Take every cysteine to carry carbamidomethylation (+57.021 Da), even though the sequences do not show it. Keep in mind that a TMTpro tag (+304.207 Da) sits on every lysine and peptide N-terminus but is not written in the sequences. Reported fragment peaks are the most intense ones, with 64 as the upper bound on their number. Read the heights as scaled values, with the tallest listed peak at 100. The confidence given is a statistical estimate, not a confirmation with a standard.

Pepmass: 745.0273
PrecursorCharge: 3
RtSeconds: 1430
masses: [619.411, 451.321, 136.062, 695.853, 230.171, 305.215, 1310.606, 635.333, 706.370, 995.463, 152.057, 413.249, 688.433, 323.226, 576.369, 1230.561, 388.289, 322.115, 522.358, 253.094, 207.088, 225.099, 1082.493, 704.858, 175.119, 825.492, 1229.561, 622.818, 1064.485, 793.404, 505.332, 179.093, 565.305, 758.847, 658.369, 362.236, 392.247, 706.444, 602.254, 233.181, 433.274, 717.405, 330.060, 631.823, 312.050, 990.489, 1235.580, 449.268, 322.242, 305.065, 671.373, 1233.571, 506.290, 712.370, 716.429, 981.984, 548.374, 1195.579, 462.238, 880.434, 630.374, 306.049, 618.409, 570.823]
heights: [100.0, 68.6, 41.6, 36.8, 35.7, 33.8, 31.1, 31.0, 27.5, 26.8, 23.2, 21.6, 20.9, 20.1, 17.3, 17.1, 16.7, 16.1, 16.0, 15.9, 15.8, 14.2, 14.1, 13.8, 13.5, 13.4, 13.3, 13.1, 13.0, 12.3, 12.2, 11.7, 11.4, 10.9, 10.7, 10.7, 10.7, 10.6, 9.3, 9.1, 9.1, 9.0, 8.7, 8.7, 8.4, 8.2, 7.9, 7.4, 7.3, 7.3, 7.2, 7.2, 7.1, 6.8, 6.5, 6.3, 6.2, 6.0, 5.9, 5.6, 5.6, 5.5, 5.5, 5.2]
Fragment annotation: int. DH-CO at 225.099; int. DH at 253.094; int. HS(+79.97) at 305.065; whole tag at 305.215; b_1 at 362.236; y_5-H3PO4++ at 413.249; b_2 at 449.268; y_1 at 451.321; y_5++ at 462.238; y_2-NH3 at 505.332; b_3 at 506.290; y_2 at 522.358; y_8-H3PO4++ at 570.823; y_3 at 619.411; b_4 at 635.333; y_4-H3PO4 at 688.433; b_5 at 706.370; prec-H3PO4+++ at 712.370; b_13-H3PO4++ at 758.847; b_6 at 793.404; y_5-H3PO4 at 825.492; b_7 at 880.434; b_8 at 995.463; b_9-H2O at 1064.485; b_9 at 1082.493; b_10 at 1195.579; b_11 at 1310.606
Interpretation: GSGEASSDSIDHS(+79.97)PAK
Confidence: secure, 99%
Mods: phosphorylation on S13
Calculated mass: 2232.0557 Da
Share of listed intensity explained: 53%
Source protein: Histone-lysine N-methyltransferase SUV39H2 (Suv39h2, Q9EQQ0)
Residues: 443-458
Order not fixed by the main ion series: H12-S13

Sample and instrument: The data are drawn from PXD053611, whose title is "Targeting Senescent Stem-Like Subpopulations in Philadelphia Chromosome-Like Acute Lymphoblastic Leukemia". The biological material was derived from Mus musculus. Proteins were subjected to digestion with trypsin. How were the spectra acquired? On Q Exactive HF, using HCD.